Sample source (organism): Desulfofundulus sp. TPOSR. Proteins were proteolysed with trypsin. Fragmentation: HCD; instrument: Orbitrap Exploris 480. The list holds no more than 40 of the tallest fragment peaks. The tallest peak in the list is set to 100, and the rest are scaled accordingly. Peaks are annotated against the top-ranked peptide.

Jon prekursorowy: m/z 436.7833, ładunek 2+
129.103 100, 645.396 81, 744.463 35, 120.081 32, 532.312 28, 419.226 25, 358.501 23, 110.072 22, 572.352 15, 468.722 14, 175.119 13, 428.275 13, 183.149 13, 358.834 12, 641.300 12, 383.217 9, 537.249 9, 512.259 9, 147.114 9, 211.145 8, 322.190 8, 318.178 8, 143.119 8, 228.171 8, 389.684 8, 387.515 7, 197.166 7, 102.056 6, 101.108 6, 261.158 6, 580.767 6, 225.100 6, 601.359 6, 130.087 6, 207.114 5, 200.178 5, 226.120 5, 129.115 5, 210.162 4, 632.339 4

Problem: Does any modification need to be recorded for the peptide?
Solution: No.

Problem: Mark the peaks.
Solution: 147.11 (y1) | 261.16 (y2) | 318.18 (y3) | 419.23 (y4) | 532.31 (y5) | 645.40 (y6) | 744.46 (y7) | 228.17 (b2) | 129.10 (y1-18) | 130.09 (y1-17) | 210.16 (b2-18) | 211.15 (b2-17) | 101.11 (a1) | 200.18 (a2) | 428.28 (prec-17(2+))

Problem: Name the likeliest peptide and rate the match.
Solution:
1) KVILTGNK (99%)

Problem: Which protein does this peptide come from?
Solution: Large ribosomal subunit protein uL13 (rplM, A0A6N7IMW5, Desulfofundulus thermobenzoicus), residues 62 to 69 (not unique: other genes encoding it, 1).